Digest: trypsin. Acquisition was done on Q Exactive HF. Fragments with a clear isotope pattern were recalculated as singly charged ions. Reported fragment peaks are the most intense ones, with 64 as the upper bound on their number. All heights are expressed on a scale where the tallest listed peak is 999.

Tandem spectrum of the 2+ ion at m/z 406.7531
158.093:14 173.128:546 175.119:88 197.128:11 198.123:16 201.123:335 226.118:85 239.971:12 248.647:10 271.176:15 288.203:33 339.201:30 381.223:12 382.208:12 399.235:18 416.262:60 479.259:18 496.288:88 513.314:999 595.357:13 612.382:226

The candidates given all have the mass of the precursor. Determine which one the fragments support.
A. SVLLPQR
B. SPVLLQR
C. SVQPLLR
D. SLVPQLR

Option: D; peptide: SLVPQLR.

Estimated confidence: 99%
Assigned peaks: 175.119 y(1), 288.203 y(2), 416.262 y(3), 513.314 y(4), 612.382 y(5), 201.123 b(2), 158.093 y(1)-NH3, 271.176 y(2)-NH3, 399.235 y(3)-NH3, 496.288 y(4)-NH3, 248.647 y(4)-NH3++, 595.357 y(5)-NH3, 173.128 a(2), 197.128 internal-VP, 198.123 internal-PQ-CO, 226.118 internal-PQ, 339.201 internal-PQL